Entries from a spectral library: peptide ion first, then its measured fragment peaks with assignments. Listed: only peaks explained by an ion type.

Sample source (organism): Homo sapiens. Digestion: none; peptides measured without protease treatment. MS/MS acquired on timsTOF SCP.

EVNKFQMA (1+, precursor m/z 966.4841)
243.147 ... 4.6% internal NK
276.137 ... 4.6% internal FQ
331.144 ... 4.0% y3-H2O
404.228 ... 5.3% internal KFQ
453.249 ... 11.3% b4-H2O
471.261 ... 20.9% b4
518.270 ... 7.9% internal NKFQ
590.330 ... 10.1% a5
600.316 ... 28.6% b5-H2O
618.327 ... 89.4% b5
624.317 ... 24.2% y5
718.382 ... 3.0% a6
721.349 ... 7.6% y6-NH3
728.377 ... 20.3% b6-H2O
738.360 ... 37.5% y6
746.386 ... 100.0% b6
859.415 ... 25.4% b7-H2O
877.430 ... 58.7% b7
948.467 ... 57.4% parent-H2O
How sure: 99%

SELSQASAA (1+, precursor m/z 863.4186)
319.158 ... 5.4% y4
399.187 ... 7.9% b4-H2O
400.216 ... 5.5% internal LSQA
417.199 ... 5.8% b4
429.215 ... 8.3% y5-H2O
447.223 ... 7.5% y5
527.248 ... 11.6% b5-H2O
534.255 ... 15.3% y6
545.258 ... 27.8% b5
588.298 ... 6.8% a6
598.286 ... 36.3% b6-H2O
599.274 ... 19.4% b6-NH3
616.294 ... 100.0% b6
647.332 ... 13.9% y7
685.316 ... 39.2% b7-H2O
703.327 ... 58.5% b7
756.354 ... 49.7% b8-H2O
757.347 ... 13.9% b8-NH3
774.363 ... 41.7% b8
845.403 ... 35.2% parent-H2O
How sure: 99%

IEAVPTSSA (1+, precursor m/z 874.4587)
314.172 ... 3.7% b3
413.238 ... 7.7% b4
462.220 ... 100.0% y5
482.298 ... 1.7% a5
510.293 ... 1.6% b5
561.284 ... 6.5% y6
611.333 ... 1.1% b6
632.337 ... 1.2% y7
680.356 ... 3.8% b7-H2O
698.367 ... 5.1% b7
767.399 ... 2.5% b8-H2O
785.404 ... 5.3% b8
857.428 ... 2.5% parent-NH3
How sure: 99%

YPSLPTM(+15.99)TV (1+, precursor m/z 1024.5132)
366.182 ... 4.9% y3
443.233 ... 11.6% b4-H2O
461.233 ... 4.1% b4
467.219 ... 5.4% y4
500.269 ... 16.4% y5-CH4SO
501.279 ... 3.3% y5-CH4SO isotope
546.255 ... 5.0% y5-H2O
564.272 ... 100.0% y5
677.350 ... 15.5% y6
742.377 ... 3.9% b7-CH4SO
764.415 ... 5.2% y7
806.376 ... 14.1% b7
861.443 ... 8.2% y8
907.437 ... 9.0% b8
960.521 ... 29.5% parent-CH4SO
1007.508 ... 4.9% parent-NH3
How sure: 99%

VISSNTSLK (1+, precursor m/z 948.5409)
402.201 ... 20.6% internal ISSN
501.267 ... 16.4% b5
562.318 ... 56.8% y5
585.290 ... 57.9% b6-NH3
602.320 ... 27.9% b6
649.357 ... 26.3% y6
661.362 ... 16.5% a7
671.323 ... 39.2% b7-H2O
689.341 ... 35.0% b7
736.397 ... 100.0% y7
785.413 ... 17.2% b8-NH3
802.442 ... 19.6% b8
930.529 ... 33.9% parent-H2O
How sure: 99%